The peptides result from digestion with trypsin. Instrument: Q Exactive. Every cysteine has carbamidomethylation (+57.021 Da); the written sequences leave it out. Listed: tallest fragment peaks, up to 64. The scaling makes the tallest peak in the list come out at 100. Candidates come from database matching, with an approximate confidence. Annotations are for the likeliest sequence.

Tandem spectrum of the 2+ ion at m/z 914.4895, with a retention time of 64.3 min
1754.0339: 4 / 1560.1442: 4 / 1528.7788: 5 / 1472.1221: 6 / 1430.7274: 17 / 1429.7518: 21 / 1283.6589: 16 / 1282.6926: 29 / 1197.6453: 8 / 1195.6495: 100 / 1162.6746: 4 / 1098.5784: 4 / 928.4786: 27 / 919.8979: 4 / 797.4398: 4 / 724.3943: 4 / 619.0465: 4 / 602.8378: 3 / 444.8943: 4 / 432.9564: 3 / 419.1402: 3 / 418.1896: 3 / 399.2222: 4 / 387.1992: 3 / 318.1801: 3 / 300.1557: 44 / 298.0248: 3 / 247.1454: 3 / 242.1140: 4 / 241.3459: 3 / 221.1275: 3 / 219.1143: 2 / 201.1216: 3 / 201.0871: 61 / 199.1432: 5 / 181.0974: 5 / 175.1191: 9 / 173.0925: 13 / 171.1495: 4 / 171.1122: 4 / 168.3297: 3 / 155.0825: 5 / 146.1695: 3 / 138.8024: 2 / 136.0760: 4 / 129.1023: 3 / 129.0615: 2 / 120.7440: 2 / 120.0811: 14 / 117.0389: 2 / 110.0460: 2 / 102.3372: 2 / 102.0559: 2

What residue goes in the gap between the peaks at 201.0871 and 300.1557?
The gap comes to 99.0686. The residue that fits is valine (V), residue mass 99.0684.

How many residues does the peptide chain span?
Residue count: 17.

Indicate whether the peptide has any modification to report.
No, none to report.

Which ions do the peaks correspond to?
175.1191 -> y1 +R, 724.3943 -> y6, 928.4786 -> y8 +GF, 1098.5784 -> y10 +GI, 1195.6495 -> y11 +P, 1282.6926 -> y12 +S, 1429.7518 -> y13 +F, 201.0871 -> b2 +AE, 300.1557 -> b3 +V, 399.2222 -> b4 +V, 173.0925 -> a2, 155.0825 -> int(PG), 171.1122 -> int(GI), 171.1495 -> int(VV-CO), 199.1432 -> int(VV), 201.1216 -> int(TV), 242.1140 -> int(SPG), 247.1454 -> int(VF), 318.1801 -> int(IGF), 102.0559 -> imm. E, 120.0811 -> imm. F, 136.0760 -> imm. Y

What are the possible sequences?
{"AEVVFSPGIGFSVYTVR": "99%"}

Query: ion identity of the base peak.
The ion observed at m/z 1195.6495 is y11. It represents the last 11 residues (PGIGFSVYTVR), charge 1+.

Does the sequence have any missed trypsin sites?
Zero.